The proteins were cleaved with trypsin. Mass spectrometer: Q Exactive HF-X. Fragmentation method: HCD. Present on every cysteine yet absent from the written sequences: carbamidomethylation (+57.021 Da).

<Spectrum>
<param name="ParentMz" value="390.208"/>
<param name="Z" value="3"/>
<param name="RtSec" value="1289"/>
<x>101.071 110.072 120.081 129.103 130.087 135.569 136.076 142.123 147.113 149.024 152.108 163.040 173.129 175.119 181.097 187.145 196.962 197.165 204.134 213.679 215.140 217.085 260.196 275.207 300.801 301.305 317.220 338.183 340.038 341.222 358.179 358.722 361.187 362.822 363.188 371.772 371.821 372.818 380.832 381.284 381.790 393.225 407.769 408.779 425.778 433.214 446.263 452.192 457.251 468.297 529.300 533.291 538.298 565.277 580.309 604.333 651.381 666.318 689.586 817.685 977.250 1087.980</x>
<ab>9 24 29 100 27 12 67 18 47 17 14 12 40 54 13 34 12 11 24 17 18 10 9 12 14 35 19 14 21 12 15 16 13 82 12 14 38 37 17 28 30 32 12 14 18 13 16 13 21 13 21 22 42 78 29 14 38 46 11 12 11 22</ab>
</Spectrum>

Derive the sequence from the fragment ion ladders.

Neutral mass 1167.602 Da (precursor m/z 390.208, 3+).

y ladder from the C-terminus, baseline water + proton = 19.018:
y1 147.113: +128.095 = K
y2 260.196: +113.083 = L/I
y3 317.220: +57.024 = G
y4 446.263: +129.043 = E
y5 533.291: +87.028 = S
y6 604.333: +71.042 = A
The gap from the last y ion to the whole peptide (MH+) is 564.28, which corresponds to residues not identified by this step

b ladder, starting at 1.007 for a proton, read from the N-terminus:
b? 452.192: +451.185 = residues not identified by this step
b? 565.277: +113.085 = L/I

Combined: <gap 451.185>LASEGLK. These steps give only the mass of each gap. L is written for L/I.

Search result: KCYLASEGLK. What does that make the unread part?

451.185: KC(cam)Y, 451.189 by calculation
The peptide's calculated mass is 1167.596 Da.

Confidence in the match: 99%
Fragment ions: y1-H2O at 129.10; y1-NH3 at 130.09; imm(Y) at 136.08; y1 at 147.11; y2 at 260.20; y3 at 317.22; y4 at 446.26; b3 at 452.19; y5 at 533.29; b4 at 565.28; y6 at 604.33